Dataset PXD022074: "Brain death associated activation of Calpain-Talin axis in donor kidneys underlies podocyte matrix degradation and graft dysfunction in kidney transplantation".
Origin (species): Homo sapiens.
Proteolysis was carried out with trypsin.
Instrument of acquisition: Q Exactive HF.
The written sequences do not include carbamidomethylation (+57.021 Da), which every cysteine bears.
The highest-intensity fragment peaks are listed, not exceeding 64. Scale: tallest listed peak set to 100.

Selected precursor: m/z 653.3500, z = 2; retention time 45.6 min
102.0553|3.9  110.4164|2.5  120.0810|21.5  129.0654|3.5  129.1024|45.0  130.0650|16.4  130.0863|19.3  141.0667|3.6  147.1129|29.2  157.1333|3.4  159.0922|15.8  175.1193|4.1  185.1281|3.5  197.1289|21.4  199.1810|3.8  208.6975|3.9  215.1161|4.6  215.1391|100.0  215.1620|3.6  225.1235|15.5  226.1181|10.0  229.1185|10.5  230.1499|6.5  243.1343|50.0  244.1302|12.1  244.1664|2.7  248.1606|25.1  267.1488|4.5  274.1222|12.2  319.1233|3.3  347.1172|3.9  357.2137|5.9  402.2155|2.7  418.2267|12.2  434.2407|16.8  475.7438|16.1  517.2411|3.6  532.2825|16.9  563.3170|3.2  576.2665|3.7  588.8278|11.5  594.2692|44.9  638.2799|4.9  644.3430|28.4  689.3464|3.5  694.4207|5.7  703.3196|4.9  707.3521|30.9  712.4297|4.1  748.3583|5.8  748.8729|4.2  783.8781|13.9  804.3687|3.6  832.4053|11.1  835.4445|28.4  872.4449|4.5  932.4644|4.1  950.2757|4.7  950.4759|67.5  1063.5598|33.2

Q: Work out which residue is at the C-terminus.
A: Lysine (K).

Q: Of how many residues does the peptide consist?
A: 10 residues long.

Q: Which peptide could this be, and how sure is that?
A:
  ELIDKICWTK, near certain, 99%

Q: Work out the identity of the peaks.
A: {"102.0553": "a1", "129.1024": "y1-H2O", "130.0863": "y1-NH3", "147.1129": "y1", "159.0922": "Imm-W", "215.1391": "a2", "225.1235": "b2-H2O", "229.1185": "ID internal", "230.1499": "y2-H2O", "243.1343": "b2", "244.1302": "DK internal", "248.1606": "y2", "274.1222": "IC internal", "319.1233": "CW-CO internal", "347.1172": "CW internal", "357.2137": "IDK internal", "402.2155": "KIC internal", "418.2267": "y6++", "434.2407": "y3", "475.7438": "y7++", "517.2411": "DKIC internal", "532.2825": "y8++", "576.2665": "y4-H2O", "588.8278": "y9++", "594.2692": "y4", "644.3430": "precursor-H2O++", "689.3464": "y5-H2O", "694.4207": "b6-H2O", "707.3521": "y5", "712.4297": "b6", "835.4445": "y6", "872.4449": "b7", "932.4644": "y7-H2O", "950.4759": "y7", "1063.5598": "y8"}

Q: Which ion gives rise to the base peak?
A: m/z 215.1391 corresponds to a2, i.e. the first 2 residues (EL), charge 1+, minus CO.